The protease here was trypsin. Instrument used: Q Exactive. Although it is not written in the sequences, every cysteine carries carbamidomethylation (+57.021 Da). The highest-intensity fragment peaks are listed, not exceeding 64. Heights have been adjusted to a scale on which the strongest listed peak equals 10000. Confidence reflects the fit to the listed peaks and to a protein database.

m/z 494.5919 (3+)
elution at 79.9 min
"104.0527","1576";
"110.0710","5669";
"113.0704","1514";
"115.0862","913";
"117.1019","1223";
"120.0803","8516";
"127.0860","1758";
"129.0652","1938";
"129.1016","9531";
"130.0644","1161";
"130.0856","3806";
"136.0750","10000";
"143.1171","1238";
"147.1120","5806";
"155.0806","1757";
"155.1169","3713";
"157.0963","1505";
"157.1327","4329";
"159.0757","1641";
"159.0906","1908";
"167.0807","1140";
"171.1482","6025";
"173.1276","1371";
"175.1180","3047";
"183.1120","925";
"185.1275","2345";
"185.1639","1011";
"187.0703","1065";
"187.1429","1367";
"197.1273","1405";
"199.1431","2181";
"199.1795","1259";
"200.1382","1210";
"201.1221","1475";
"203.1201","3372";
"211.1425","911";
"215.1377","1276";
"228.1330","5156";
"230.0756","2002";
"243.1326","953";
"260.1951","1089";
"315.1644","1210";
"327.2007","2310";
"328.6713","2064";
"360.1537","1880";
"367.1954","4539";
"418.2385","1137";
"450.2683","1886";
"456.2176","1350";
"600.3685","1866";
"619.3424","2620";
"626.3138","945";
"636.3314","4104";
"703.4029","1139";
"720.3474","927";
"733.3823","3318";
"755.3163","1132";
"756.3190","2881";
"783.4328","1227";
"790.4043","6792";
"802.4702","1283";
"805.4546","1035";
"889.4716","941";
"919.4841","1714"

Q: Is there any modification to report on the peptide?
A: None.

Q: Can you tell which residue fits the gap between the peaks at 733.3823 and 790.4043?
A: The peaks are 57.0220 apart, matching glycine (G) with residue mass 57.0215.

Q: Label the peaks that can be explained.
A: {"y1": 147.11, "y4": 450.27, "y6": 636.33, "y7": 733.38, "y7 2+": 367.20, "y8": 790.40, "b2": 228.13, "b3": 327.20, "y1-H2O": 129.10, "y1-NH3": 130.09, "a2": 200.14, "F immonium": 120.08, "Y immonium": 136.08}

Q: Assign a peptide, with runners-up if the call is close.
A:
* VQVYTTGPGEFGVK: 0.99

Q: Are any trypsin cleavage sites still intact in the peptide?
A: The peptide contains none.

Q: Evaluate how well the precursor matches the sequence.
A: Theoretical m/z = 494.5927, thus error = -1.6 ppm.

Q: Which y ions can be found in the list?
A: y1, y4, y6, y7 and y8.